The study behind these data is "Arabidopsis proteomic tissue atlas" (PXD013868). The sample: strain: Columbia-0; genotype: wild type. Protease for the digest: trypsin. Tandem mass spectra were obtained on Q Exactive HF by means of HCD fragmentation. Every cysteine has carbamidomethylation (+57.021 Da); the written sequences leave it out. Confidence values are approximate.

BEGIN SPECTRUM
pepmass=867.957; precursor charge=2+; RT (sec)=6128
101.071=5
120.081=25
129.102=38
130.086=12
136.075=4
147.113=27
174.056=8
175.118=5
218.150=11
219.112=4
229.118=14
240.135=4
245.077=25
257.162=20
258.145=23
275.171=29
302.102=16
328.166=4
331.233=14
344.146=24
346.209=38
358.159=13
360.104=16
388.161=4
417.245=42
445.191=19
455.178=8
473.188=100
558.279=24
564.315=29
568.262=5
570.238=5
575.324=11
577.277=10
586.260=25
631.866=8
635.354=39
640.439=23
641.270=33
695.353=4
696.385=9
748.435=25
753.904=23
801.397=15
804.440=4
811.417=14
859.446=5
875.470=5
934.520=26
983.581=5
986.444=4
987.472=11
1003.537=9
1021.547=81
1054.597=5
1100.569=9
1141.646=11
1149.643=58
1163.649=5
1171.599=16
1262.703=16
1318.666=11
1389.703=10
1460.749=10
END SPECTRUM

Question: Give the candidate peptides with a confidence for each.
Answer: LDDEIKSWLAFAAQK
Confidence: high
Runners-up: none in contention

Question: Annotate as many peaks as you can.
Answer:
  147.11 y1
  275.17 y2
  346.21 y3
  417.25 y4
  564.32 y5
  635.35 y6
  748.44 y7
  934.52 y8
  1021.55 y9
  1149.64 y10
  575.32 y10++
  631.87 y11++
  696.39 y12++
  753.90 y13++
  811.42 y14++
  229.12 b2
  344.15 b3
  473.19 b4
  801.40 b7
  987.47 b8
  1100.57 b9
  1171.60 b10
  1318.67 b11
  1389.70 b12
  695.35 b12++
  1460.75 b13
  129.10 y1-H2O
  130.09 y1-NH3
  257.16 y2-H2O
  258.15 y2-NH3
  1003.54 y9-H2O
  455.18 b4-H2O
  568.26 b5-H2O
  445.19 a4
  859.45 parent-NH3++
  219.11 internal-AF
  245.08 internal-DE
  358.16 internal-DEI
  360.10 internal-DDE
  101.07 immonium Q
  120.08 immonium F

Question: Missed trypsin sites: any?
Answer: Count: 1. Location: after K6.

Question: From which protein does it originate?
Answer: 5-methyltetrahydropteroyltriglutamate--homocysteine methyltransferase 1 (MS1, O50008), residues 343 to 357.

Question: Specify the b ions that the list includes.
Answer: b2, b3, b4, b7, b8, b9, b10, b11, b12 and b13.